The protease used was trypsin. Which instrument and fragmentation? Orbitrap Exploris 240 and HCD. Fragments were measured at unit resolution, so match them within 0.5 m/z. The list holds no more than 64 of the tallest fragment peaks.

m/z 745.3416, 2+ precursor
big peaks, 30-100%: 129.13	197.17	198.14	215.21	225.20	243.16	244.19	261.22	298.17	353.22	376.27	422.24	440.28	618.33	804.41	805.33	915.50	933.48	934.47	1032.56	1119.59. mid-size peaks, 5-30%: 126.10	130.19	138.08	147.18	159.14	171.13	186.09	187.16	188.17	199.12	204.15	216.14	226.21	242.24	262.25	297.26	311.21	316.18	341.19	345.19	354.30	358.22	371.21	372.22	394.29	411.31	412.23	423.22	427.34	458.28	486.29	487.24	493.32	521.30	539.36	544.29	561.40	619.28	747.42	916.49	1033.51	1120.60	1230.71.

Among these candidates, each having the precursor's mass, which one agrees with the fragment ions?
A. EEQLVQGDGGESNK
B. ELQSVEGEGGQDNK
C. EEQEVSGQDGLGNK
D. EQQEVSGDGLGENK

ELQSVEGEGGQDNK, candidate B.

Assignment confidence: high
Assignments: {"129.13": "y1-H2O", "147.18": "y1", "215.21": "a2", "225.20": "b2-H2O", "243.16": "b2", "261.22": "y2", "353.22": "b3-H2O", "358.22": "y3-H2O", "371.21": "b3", "376.27": "y3", "440.28": "b4-H2O", "458.28": "b4", "486.29": "y4-H2O", "487.24": "y4-NH3", "539.36": "b5-H2O", "544.29": "y5-NH3", "561.40": "y5", "618.33": "y6", "619.28": "y6 isotope", "747.42": "y7", "804.41": "y8", "805.33": "y8 isotope", "933.48": "y9", "934.47": "y9 isotope", "1032.56": "y10", "1033.51": "y10 isotope", "1119.59": "y11", "1120.60": "y11 isotope"}